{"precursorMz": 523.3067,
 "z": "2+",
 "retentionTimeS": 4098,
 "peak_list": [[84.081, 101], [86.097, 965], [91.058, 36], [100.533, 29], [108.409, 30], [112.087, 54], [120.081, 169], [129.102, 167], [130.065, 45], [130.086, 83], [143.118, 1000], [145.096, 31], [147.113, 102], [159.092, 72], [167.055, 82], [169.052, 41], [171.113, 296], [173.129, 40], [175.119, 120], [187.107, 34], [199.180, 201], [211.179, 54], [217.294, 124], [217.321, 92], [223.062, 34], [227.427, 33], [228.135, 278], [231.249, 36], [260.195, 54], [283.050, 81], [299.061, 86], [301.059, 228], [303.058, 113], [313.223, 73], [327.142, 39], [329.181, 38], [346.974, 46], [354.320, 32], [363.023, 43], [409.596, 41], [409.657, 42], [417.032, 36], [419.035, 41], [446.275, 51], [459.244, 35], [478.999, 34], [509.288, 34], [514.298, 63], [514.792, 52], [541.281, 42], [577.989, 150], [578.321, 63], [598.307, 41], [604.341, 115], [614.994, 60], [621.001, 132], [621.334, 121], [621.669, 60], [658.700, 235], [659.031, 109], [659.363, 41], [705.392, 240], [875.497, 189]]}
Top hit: GLGLTGTWLK 99%
Chemical formula: C49H80N12O13
Monoisotopic mass: 1044.5968 Da
Bond coverage: 7 of 9
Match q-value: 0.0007
Source protein: Methylated-DNA--protein-cysteine methyltransferase (Mgmt, P26187)
Protein's organism: Mus musculus
Residues whose order the peaks leave open: G1-L2, G6-T7
Assigned peaks: 147.113 y1+ | 260.195 y2+ | 446.275 y3+ | 604.341 y5+ | 705.392 y6+ | 875.497 y8+ | 171.113 b2+ | 228.135 b3+ | 129.102 y1-H2O+ | 130.086 y1-NH3+ | 143.118 a2+ | 514.298 parent-H2O++ | 514.792 parent-NH3++ | 329.181 int(GLTG) | 84.081 Imm-K-NH3 | 86.097 Imm-L/I | 159.092 Imm-W

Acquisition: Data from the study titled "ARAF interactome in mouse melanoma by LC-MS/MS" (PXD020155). Organism of origin: Mus musculus. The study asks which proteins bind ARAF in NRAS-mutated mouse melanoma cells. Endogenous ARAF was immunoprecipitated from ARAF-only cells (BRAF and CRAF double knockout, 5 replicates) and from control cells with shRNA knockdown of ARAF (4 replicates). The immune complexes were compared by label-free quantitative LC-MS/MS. Sample details: strain: NRAS-mutated mouse melanoma cells; material: cultured melanoma cells; medium: HAM F-12 with 10% fetal bovine serum; extract: anti-ARAF immunoprecipitation, on-bead tryptic digest. For digestion, trypsin was used. Data were collected with HCD fragmentation on Q Exactive HF-X.